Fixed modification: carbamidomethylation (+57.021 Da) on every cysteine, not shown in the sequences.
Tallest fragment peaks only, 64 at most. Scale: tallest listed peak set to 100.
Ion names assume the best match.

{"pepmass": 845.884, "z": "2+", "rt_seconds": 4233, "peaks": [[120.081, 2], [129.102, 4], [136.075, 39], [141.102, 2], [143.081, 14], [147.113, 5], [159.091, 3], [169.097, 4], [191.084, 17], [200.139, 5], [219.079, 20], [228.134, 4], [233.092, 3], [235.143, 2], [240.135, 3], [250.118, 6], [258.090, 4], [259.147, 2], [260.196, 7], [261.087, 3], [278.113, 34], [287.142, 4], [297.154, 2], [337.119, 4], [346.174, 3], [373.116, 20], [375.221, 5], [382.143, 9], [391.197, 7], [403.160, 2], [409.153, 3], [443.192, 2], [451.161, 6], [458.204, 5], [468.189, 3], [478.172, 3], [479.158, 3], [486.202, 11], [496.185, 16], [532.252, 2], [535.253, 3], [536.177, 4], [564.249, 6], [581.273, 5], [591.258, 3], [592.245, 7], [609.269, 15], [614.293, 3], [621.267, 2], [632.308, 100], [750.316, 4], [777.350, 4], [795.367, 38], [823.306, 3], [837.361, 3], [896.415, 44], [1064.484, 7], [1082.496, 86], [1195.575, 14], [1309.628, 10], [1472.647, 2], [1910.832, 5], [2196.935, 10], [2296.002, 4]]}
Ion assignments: 147.11 is y1, 260.20 is y2, 375.22 is y3, 535.25 is y4, 632.31 is y5, 795.37 is y6, 1082.50 is y8, 1195.58 is y9, 1309.63 is y10, 219.08 is b2, 382.14 is b3, 496.19 is b4, 609.27 is b5, 129.10 is y1-H2O, 614.29 is y5-H2O, 1064.48 is y8-H2O, 478.17 is b4-H2O, 479.16 is b4-NH3, 591.26 is b5-H2O, 592.25 is b5-NH3, 191.08 is a2, 468.19 is a4, 581.27 is a5, 837.36 is p-NH3++, 200.14 is int(NI-CO), 228.13 is int(NI), 250.12 is int(YN-CO), 258.09 is int(PC), 278.11 is int(YN), 373.12 is int(PCD), 391.20 is int(YNI), 409.15 is int(MYN), 486.20 is int(PCDL), 536.18 is int(YPCD), 136.08 is immonium Y, 159.09 is immonium W
Candidate: SMYNIWTYPCDLK (confidence 99%)
Elemental formula: C77H111N17O22S2; Share of listed intensity explained: 78%; Backbone bonds with an ion: 10 of 12; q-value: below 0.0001; From protein: Peptidase A1 domain-containing protein (SMACR_08186, A0A8S8ZKI9); Measured neutral mass: 1689.753 Da

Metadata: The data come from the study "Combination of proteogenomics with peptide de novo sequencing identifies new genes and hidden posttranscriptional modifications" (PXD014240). Organism: Sordaria macrospora. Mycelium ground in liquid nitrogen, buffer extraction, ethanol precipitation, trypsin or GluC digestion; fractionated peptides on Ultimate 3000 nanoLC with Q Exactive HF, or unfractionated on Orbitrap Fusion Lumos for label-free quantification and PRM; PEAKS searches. Recorded for this sample: strain: R19027 (wild type); genotype: wild type; genome: PRJNA391581; material: mycelium; time: 7 days; medium: BMM liquid medium; method: trypsin digestion, pH 8. Digestion enzyme: trypsin.